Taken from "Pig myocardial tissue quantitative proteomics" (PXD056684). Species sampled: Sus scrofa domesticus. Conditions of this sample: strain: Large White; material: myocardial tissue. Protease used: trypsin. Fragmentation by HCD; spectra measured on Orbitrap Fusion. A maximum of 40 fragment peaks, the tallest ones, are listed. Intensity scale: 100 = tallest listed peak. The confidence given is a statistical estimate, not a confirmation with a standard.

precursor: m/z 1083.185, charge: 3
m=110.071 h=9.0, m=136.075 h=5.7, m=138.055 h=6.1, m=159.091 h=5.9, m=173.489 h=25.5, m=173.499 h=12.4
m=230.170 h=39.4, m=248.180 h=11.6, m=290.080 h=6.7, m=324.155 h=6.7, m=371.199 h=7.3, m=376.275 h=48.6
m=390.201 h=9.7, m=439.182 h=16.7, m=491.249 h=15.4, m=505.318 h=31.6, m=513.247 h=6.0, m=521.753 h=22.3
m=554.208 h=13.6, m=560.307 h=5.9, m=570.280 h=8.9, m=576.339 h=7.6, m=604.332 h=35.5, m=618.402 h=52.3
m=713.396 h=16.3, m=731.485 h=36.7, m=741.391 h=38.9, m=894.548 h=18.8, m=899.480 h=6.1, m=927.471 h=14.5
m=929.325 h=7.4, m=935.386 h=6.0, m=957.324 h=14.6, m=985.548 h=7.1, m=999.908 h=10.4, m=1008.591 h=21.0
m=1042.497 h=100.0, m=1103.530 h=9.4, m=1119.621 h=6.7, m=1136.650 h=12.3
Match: (+229.16)-C(+57.02)TLHWDPPEDDGGC(+57.02)EIQNYILEK(+229.16)
How sure: very strong
Other contenders: n/a
Modifications: a TMT 6/10/11-plex tag on the N-terminus, carbamidomethylation on C1, carbamidomethylation on C14 and a TMT 6/10/11-plex tag on K23 | Calculated mass: 3246.5367 Da | Explained intensity: 87% | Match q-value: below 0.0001 | Measured neutral mass: 3246.533 Da
Ions assigned:
immonium H: 110.071
immonium Y: 136.075
immonium W: 159.091
whole tag: 230.170
int(C(+57.02)E): 290.080
int(PPE): 324.155
b4(2+): 371.199
y1: 376.275
b1: 390.201
int(DPPE): 439.182
b2: 491.249
y2: 505.318
b6(2+): 521.753
int(PPEDD): 554.208
b7(2+): 570.280
a3: 576.339
b3: 604.332
y3: 618.402
a4: 713.396
y4: 731.485
b4: 741.391
y5: 894.548
a5: 899.480
b5: 927.471
b14(2+): 935.386
b15(2+): 999.908
y6: 1008.591
b6: 1042.497
y17(2+): 1103.530
y7-17: 1119.621
y7: 1136.650